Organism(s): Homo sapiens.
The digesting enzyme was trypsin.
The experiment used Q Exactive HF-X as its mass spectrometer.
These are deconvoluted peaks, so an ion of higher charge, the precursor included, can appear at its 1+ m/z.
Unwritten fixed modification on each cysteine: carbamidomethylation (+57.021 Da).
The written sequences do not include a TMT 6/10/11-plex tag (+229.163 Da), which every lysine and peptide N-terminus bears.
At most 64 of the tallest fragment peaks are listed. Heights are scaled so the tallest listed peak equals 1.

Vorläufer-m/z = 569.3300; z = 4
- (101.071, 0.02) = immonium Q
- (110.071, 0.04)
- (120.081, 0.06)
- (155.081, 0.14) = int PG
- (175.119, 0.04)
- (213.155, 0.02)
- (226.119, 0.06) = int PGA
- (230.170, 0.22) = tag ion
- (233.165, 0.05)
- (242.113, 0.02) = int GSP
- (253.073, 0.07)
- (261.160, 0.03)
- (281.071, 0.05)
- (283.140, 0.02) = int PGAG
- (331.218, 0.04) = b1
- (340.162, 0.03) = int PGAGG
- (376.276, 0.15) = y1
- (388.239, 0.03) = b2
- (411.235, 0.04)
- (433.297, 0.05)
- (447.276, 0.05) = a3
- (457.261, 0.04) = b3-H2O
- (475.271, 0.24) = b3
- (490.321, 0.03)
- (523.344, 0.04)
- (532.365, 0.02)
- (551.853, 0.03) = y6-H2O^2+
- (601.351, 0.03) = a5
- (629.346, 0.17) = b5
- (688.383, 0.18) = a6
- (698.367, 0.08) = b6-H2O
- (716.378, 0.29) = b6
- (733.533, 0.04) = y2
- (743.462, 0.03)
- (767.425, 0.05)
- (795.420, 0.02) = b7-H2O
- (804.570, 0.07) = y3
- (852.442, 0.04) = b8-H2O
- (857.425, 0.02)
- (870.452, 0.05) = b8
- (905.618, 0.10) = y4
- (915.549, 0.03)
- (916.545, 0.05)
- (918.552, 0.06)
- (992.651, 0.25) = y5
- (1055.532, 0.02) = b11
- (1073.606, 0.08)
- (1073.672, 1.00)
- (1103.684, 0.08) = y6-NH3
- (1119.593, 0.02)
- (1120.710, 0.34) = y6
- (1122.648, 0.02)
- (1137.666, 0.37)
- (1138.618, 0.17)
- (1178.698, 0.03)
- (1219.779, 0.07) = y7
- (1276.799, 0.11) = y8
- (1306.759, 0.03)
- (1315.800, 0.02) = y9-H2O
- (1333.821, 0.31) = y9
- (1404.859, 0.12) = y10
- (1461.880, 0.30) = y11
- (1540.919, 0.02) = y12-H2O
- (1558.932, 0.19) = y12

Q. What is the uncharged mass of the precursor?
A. Using (m/z − 1.00728) × 4, the mass is 2273.291 Da.

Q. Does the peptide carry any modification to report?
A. Modifications to report: none.

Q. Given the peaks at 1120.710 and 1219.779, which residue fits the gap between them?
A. A residue mass of 99.068, that of valine (V), matches the observed gap of 99.069.

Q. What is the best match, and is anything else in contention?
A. {"TGSPGSPGAGGVQSTAKK": "99%"}

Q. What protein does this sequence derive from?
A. Cytoplasmic dynein 1 light intermediate chain 2 (DYNC1LI2, O43237), residues 441 to 458.

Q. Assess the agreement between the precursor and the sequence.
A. Error -1.7 ppm vs. calculated m/z 569.3310.

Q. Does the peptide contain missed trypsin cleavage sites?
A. Missed after K17; count 1.

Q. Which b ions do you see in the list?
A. b1, b2, b3, b5, b6, b8 and b11.